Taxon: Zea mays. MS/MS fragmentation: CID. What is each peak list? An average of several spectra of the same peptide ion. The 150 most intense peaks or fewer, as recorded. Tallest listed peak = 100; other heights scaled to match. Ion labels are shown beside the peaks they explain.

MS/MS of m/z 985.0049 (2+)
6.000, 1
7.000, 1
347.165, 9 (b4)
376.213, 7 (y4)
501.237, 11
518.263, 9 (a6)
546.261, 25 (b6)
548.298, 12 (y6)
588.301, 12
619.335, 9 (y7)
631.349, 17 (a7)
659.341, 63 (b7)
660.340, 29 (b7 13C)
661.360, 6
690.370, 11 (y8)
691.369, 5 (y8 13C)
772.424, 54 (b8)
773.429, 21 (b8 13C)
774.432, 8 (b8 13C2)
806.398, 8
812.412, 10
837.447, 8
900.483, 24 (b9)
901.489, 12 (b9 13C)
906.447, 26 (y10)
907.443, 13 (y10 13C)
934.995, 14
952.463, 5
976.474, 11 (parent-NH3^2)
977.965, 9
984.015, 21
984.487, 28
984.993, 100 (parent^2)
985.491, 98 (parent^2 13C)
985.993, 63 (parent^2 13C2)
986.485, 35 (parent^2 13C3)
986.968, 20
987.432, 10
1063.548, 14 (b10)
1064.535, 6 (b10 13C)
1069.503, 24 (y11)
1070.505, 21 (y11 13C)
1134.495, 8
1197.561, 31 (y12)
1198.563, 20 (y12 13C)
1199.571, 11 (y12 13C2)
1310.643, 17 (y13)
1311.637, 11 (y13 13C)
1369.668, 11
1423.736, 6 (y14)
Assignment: AAGFQALIQYTDAATASAAK
Conf.: secure, 99%
Lower-ranked matches: none found
PTMs: none
Matched intensity: 82%
Bonds covered: 10 of 19
Order taken from the database: A1-F4, Q5-A6, T11-D12, T15-A16, S17-K20